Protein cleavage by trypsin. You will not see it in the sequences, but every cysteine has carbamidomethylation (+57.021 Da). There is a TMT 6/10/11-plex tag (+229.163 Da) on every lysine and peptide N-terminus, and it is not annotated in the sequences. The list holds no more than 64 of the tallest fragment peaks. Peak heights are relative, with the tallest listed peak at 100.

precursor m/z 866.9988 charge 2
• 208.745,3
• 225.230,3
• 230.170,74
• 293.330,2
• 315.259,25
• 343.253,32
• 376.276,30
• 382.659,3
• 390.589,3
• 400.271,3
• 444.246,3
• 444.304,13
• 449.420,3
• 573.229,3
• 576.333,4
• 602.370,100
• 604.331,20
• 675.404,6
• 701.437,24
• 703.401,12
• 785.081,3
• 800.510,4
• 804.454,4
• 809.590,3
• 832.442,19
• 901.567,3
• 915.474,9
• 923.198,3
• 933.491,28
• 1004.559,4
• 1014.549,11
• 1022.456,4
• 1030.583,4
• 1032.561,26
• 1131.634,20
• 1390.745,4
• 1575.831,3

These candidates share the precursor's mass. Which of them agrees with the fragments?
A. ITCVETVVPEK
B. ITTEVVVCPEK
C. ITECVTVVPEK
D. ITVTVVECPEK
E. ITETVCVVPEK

A
Matching the b and y ions to the spectrum gives 15 for A, 6 for B, 12 for C, 6 for D and 10 for E.

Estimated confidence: 0.99
Labelled peaks:
m/z 376.276: y1 +K
m/z 602.370: y3 +PE
m/z 701.437: y4 +V
m/z 800.510: y5 +V
m/z 901.567: y6 +T
m/z 1030.583: y7 +E
m/z 1390.745: y10 +TCV
m/z 343.253: b1 +I
m/z 444.304: b2 +T
m/z 604.331: b3 +C
m/z 703.401: b4 +V
m/z 832.442: b5 +E
m/z 933.491: b6 +T
m/z 1032.561: b7 +V
m/z 1131.634: b8 +V
m/z 915.474: b6-H2O
m/z 1014.549: b7-H2O
m/z 315.259: a1
m/z 576.333: a3
m/z 675.404: a4
m/z 804.454: a5
m/z 1004.559: a7
m/z 230.170: tag ion